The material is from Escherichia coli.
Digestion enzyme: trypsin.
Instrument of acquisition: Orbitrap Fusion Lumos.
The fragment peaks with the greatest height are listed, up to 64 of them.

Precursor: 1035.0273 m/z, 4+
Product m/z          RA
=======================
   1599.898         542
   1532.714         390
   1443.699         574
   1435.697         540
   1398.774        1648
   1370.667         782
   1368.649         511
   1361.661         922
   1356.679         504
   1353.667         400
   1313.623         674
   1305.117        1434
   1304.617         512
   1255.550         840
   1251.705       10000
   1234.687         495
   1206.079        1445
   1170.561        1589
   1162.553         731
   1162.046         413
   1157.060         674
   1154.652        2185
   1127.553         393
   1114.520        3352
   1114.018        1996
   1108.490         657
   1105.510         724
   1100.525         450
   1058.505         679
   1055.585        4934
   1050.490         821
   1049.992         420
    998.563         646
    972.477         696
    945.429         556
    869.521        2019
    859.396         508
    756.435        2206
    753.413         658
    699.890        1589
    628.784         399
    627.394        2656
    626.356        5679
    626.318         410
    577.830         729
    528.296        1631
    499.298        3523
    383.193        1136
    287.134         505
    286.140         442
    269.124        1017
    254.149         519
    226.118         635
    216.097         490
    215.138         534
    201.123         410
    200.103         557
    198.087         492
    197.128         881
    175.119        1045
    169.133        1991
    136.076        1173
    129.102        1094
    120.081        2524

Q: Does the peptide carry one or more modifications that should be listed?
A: None to report.

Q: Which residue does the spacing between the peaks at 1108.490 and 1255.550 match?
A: The interval measures 147.060 and matches phenylalanine (F), residue mass 147.068.

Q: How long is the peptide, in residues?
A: 36 amino acid residues.

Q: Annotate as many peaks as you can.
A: {"175.119": "y1", "499.298": "y4", "627.394": "y5", "756.435": "y6", "869.521": "y7", "998.563": "y8", "1055.585": "y9", "528.296": "y9 2+", "1154.652": "y10", "577.830": "y10 2+", "1251.705": "y11", "626.356": "y11 2+", "1398.774": "y12", "699.890": "y12 2+", "286.140": "b3", "945.429": "b9", "1108.490": "b10", "1255.550": "b11", "1368.649": "b12", "1049.992": "b18 2+", "1114.018": "b19 2+", "1170.561": "b20 2+", "1206.079": "b21 2+", "1313.623": "b23 2+", "1443.699": "b25 2+", "1234.687": "y11-NH3", "1105.510": "b19-NH3 2+", "1162.046": "b20-NH3 2+", "1304.617": "b23-H2O 2+", "1305.117": "b23-NH3 2+", "1361.661": "b24-NH3 2+", "169.133": "PV-CO internal", "197.128": "PV internal", "198.087": "QS-H2O internal", "200.103": "AQ internal", "201.123": "LS internal", "215.138": "TL internal", "216.097": "QS internal", "226.118": "PQ internal", "254.149": "PVG internal", "269.124": "AQS-H2O internal", "287.134": "AQS internal", "383.193": "PVGE internal", "120.081": "Imm-F", "136.076": "Imm-Y", "1050.490": "b18 2+ M+1", "1114.520": "b19 2+ M+1", "1162.553": "b20-NH3 2+ M+1"}

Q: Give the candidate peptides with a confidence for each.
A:
1) GLDSNKDQSYFLYTLSHEQIAQSLFPVGELEKPQVR 99%

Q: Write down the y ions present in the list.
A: y1, y4, y5, y6, y7, y8, y9, y10, y11 and y12.